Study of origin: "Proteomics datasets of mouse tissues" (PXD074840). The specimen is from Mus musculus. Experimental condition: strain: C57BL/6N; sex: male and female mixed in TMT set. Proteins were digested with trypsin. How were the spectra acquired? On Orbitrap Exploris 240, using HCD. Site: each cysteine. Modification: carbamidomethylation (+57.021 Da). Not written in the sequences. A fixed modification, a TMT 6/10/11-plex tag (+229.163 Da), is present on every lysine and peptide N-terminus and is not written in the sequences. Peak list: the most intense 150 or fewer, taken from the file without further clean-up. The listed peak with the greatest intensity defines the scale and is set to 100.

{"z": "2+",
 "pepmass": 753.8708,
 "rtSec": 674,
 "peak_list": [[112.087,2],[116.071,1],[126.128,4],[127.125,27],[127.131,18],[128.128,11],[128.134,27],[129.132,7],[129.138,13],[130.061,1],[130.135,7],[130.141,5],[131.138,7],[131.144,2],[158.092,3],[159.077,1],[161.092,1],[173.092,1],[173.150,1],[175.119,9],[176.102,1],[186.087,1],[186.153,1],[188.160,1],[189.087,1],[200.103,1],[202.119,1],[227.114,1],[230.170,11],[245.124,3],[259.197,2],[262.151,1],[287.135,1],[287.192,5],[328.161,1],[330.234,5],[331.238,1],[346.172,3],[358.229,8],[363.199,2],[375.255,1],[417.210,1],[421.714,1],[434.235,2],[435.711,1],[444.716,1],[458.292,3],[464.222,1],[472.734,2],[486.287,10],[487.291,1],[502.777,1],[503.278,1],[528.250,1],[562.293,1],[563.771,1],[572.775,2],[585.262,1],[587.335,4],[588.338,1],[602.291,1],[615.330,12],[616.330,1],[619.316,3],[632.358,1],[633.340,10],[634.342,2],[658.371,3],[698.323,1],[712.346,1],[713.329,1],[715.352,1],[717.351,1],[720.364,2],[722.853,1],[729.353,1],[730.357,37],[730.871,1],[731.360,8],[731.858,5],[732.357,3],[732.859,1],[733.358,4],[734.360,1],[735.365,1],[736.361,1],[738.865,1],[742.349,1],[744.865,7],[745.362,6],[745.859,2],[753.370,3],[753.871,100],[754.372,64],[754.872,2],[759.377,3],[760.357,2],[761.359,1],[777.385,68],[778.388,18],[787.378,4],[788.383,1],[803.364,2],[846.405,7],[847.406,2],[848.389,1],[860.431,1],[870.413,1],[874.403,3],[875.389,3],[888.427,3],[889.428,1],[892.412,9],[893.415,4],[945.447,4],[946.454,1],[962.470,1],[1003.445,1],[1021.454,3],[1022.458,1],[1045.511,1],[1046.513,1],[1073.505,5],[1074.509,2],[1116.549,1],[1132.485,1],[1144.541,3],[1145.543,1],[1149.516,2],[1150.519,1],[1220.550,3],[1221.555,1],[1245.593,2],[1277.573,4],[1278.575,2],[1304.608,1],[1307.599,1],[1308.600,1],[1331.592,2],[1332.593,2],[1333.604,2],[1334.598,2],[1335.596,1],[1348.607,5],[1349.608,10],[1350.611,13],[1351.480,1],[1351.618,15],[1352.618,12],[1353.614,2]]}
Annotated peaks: 175.119 y1 +R | 262.151 y2 +S | 363.199 y3 +T | 434.235 y4 +A | 562.293 y5 +Q | 619.316 y6 +G | 720.364 y7 +T | 777.385 y8 +G | 892.412 y9 +N[Deamidated] | 1021.454 y10 +E | 1149.516 y11 +Q | 1220.550 y12 +A | 287.192 b1 +G | 358.229 b2 +A | 486.287 b3 +Q | 615.330 b4 +E | 730.357 b5 +N[Deamidated] | 787.378 b6 +G | 888.427 b7 +T | 945.447 b8 +G | 1073.505 b9 +Q | 1144.541 b10 +A | 1245.593 b11 +T | 158.092 y1-17 | 245.124 y2-17 | 346.172 y3-17 | 417.210 y4-17 | 602.291 y6-17 | 759.377 y8-18 | 760.357 y8-17 | 874.403 y9-18 | 875.389 y9-17 | 1003.445 y10-18 | 1132.485 y11-17 | 712.346 b5-18 | 713.329 b5-17 | 870.413 b7-18 | 259.197 a1 | 330.234 a2 | 458.292 a3 | 587.335 a4 | 860.431 a7 | 1045.511 a9 | 1116.549 a10 | 744.865 p-18^2 | 753.871 p^2 | 159.077 internal-GT | 161.092 internal-TS-28 | 173.092 internal-AT | 186.087 internal-GQ | 189.087 internal-TS | 200.103 internal-AQ | 287.135 internal-TGQ | 112.087 imm. R-17 | 230.170 whole tag | 126.128 reporter | 127.125 reporter | 127.131 reporter | 128.128 reporter | 128.134 reporter | 129.132 reporter | 129.138 reporter | 130.135 reporter | 130.141 reporter | 131.138 reporter | 131.144 reporter | 331.238 a2 iso1 | 487.291 b3 iso1 | 588.338 a4 iso1 | 616.330 b4 iso1 | 731.360 b5 iso1 | 732.357 b5 iso2 | 745.362 p-18^2 iso1 | 745.859 p-18^2 iso2 | 754.372 p^2 iso1 | 754.872 p^2 iso2 | 761.359 y8-17 iso1 | 778.388 y8 iso1 | 788.383 b6 iso1 | 889.428 b7 iso1 | 893.415 y9 iso1 | 946.454 b8 iso1 | 1022.458 y10 iso1 | 1046.513 a9 iso1 | 1074.509 b9 iso1 | 1145.543 b10 iso1 | 1150.519 y11 iso1 | 1221.555 y12 iso1
Candidate: GAQEN[Deamidated]GTGQATSR
Certainty: 0.99
Modified residues: deamidation on N5
Formula: C56[13C]4H100N19[15N]O25
Error: -0.2 ppm
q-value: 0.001
Protein: Hematopoietic progenitor cell antigen CD34 (Cd34, Q64314)
Position in protein: 355-367
Precursor neutral mass: 1505.727 Da
Stretches of unproven order: none